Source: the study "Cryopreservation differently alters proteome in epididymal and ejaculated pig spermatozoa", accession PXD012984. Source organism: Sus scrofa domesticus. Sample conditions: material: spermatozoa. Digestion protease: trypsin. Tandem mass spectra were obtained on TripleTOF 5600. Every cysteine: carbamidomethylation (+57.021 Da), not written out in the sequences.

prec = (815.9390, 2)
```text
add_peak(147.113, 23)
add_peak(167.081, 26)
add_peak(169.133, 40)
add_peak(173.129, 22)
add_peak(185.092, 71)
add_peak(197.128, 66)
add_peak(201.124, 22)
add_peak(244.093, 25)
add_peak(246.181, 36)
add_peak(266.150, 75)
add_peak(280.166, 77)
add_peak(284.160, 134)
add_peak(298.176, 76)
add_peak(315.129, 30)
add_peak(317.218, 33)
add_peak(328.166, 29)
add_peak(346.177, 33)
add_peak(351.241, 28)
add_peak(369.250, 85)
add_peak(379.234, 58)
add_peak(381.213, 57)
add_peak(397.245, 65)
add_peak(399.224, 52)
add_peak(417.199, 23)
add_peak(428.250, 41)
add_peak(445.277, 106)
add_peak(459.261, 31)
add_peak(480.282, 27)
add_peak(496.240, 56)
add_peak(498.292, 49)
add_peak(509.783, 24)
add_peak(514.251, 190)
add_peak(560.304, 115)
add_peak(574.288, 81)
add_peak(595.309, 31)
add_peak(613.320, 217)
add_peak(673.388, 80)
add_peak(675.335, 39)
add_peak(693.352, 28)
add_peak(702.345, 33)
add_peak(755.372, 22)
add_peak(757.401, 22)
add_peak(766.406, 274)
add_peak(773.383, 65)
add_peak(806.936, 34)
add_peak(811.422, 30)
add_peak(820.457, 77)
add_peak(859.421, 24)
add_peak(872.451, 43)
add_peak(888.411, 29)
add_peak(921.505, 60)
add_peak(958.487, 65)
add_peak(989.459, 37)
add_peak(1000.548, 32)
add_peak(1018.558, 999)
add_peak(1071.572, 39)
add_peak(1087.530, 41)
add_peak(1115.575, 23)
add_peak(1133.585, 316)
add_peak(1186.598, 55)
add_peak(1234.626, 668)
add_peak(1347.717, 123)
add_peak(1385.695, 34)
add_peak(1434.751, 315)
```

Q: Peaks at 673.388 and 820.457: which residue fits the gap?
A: The gap is 147.069, which matches phenylalanine (F), residue mass 147.068.

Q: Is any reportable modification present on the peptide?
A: Negative.

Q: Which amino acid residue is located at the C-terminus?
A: K = lysine.

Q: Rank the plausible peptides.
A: VPSITDPTFIDQAVK
Estimated confidence: 0.99

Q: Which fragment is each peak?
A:
147.113 y1
167.081 internal PS-H2O
169.133 a2
173.129 internal SI-CO
185.092 internal PS
197.128 b2
201.124 internal SI
244.093 internal DQ
246.181 y2
266.150 b3-H2O
280.166 internal PSI-H2O
284.160 b3
298.176 internal PSI
315.129 internal DQA
317.218 y3
328.166 internal PTF-H2O
346.177 internal PTF
369.250 a4
379.234 b4-H2O
397.245 b4
399.224 internal PSIT
417.199 internal SITD
428.250 y4-NH3
445.277 y4
459.261 internal PTFI
480.282 b5-H2O
498.292 b5
509.783 y9++
514.251 internal PSITD
560.304 y5
574.288 internal PTFID
595.309 b6-H2O
613.320 b6
673.388 y6
702.345 internal PTFIDQ
757.401 y14-H2O++
766.406 y14++
806.936 precursor-H2O++
811.422 b8
820.457 y7
921.505 y8
958.487 b9
1000.548 y9-H2O
1018.558 y9
1071.572 b10
1115.575 y10-H2O
1133.585 y10
1186.598 b11
1234.626 y11
1347.717 y12
1385.695 b13
1434.751 y13

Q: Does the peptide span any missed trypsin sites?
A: There are none.

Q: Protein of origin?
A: SCP domain-containing protein (A0A8D1TJR6), residues 26 to 40; number of other genes with the same peptide: 9.